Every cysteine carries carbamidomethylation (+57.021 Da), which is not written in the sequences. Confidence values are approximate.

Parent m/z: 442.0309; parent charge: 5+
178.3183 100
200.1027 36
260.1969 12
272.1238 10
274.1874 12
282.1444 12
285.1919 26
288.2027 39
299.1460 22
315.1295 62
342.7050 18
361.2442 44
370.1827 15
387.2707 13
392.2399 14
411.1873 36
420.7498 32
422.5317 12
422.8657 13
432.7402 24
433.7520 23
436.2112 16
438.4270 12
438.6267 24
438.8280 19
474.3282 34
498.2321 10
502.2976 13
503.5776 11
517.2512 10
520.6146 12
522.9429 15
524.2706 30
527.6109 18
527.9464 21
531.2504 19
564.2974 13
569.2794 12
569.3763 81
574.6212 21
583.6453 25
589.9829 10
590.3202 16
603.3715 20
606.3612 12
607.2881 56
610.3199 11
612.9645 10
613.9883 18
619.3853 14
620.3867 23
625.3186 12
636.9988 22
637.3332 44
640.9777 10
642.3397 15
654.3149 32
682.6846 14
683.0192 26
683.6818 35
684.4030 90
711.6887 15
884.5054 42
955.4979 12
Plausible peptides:
1) GSHAFFASVHSHPQTLDVLR | 0.80
Observed mass: 2205.118 Da
Assigned peaks:
178.3183 100 ?
200.1027 36 ?
260.1969 12 ?
272.1238 10 ?
274.1874 12 ?
282.1444 12 ?
285.1919 26 ?
288.2027 39 y(2)
299.1460 22 c(3)
315.1295 62 ?
342.7050 18 ?
361.2442 44 ?
370.1827 15 c(4)
387.2707 13 y(3)
392.2399 14 ?
411.1873 36 ?
420.7498 32 ?
422.5317 12 b(12)^3+
422.8657 13 b(12)^3+ iso1
432.7402 24 ?
433.7520 23 ?
436.2112 16 ?
438.4270 12 parent-H2O^5+
438.6267 24 parent-NH3^5+
438.8280 19 parent-NH3^5+ iso1
474.3282 34 ?
498.2321 10 ?
502.2976 13 y(4)
503.5776 11 ?
517.2512 10 c(5)
520.6146 12 y(14)^3+
522.9429 15 ?
524.2706 30 ?
527.6109 18 ?
527.9464 21 ?
531.2504 19 b(15)^3+
564.2974 13 z(15)^3+
569.2794 12 ?
569.3763 81 ?
574.6212 21 c(16)^3+
583.6453 25 ?
589.9829 10 ?
590.3202 16 ?
603.3715 20 ?
606.3612 12 ?
607.2881 56 b(17)^3+
610.3199 11 ?
612.9645 10 c(17)^3+
613.9883 18 ?
619.3853 14 ?
620.3867 23 ?
625.3186 12 ?
636.9988 22 z(17)^3+
637.3332 44 z(17)^3+ iso1
640.9777 10 ?
642.3397 15 y(17)^3+
654.3149 32 ?
682.6846 14 z(18)^3+
683.0192 26 z(18)^3+ iso1
683.6818 35 c(19)^3+
684.4030 90 ?
711.6887 15 z(19)^3+
884.5054 42 ?
955.4979 12 ?

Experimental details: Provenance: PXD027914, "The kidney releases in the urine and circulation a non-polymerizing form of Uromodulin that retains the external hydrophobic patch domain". The sample: organism: Homo sapiens; method: Orbitrap Fusion Lumos, trypsin digest, EThcD. The peptides result from digestion with trypsin. Peptide fragmentation: EThcD.